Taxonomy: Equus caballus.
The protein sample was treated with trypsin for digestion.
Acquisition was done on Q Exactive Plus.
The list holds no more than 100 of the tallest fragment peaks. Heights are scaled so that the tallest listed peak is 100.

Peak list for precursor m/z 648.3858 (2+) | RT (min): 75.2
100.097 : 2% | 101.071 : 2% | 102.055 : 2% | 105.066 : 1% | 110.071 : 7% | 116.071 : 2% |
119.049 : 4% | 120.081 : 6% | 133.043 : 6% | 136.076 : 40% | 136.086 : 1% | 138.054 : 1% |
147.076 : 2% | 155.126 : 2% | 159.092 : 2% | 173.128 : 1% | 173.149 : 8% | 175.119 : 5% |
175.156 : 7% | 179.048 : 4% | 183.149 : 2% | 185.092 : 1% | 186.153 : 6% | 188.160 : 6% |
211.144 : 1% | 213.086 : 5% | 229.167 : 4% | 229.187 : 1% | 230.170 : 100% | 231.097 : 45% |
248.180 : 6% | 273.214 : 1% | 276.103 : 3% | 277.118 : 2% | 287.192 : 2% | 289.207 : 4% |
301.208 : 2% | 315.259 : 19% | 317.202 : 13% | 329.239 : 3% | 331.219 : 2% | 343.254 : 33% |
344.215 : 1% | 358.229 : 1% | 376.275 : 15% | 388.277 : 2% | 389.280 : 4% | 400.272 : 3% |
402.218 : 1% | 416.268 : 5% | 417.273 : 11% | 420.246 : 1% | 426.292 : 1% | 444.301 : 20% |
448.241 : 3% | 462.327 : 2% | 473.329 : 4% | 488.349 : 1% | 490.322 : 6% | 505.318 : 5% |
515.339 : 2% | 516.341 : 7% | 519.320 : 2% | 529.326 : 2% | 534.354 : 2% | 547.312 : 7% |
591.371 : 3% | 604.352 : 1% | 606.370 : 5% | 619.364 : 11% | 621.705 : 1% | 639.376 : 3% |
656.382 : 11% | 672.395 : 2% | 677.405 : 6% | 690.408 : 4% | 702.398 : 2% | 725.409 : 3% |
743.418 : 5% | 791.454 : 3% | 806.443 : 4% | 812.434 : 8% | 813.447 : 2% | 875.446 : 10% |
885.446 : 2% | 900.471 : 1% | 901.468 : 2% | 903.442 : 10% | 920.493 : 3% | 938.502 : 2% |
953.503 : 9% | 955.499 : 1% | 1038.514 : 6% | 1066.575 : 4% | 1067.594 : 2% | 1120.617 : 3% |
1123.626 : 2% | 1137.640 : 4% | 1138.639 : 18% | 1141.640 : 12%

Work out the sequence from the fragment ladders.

Precursor record: m/z 648.3858 | charge 2+ | neutral mass 1294.757 Da.

y-ion series, C-terminus onward, starting at 19.018 (water plus a proton):
y1 376.275: +357.257 = K(+229.16)
y2 505.318: +129.043 = E
y3 606.370: +101.052 = T
y4 677.405: +71.035 = A
y5 806.443: +129.038 = E
y6 953.503: +147.060 = F
Spacing between the final y ion and MH+: 342.26 = L/I with the terminal +229.16

b series from the N-terminal end, starting value H+ (1.007):
b1 343.254: +342.247 = L/I with the terminal +229.16
b2 490.322: +147.068 = F
b3 619.364: +129.042 = E
b4 690.408: +71.044 = A
b5 791.454: +101.046 = T
b6 920.493: +129.039 = E
Spacing between the final b ion and MH+ minus water: 357.26 = K(+229.16)

The spectrum is assigned to [TMT6plex]-LFEATEK[TMT6plex], calculated mass 1294.754 Da. Caveat: nothing in these steps tells L from I.

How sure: near certain
Explained peaks: 230.17 is tag ion | 343.25 is b1 | 315.26 is a1 | 376.28 is y1 | 619.36 is b3 | 953.50 is y6 | 677.41 is y4 | 490.32 is b2 | 120.08 is Imm-F | 606.37 is y3 | 505.32 is y2 | 690.41 is b4 | 806.44 is y5 | 920.49 is b6 | 639.38 is prec-H2O 2+ | 591.37 is a3 | 791.45 is b5 | 672.40 is b4-H2O | 102.06 is Imm-E | 462.33 is a2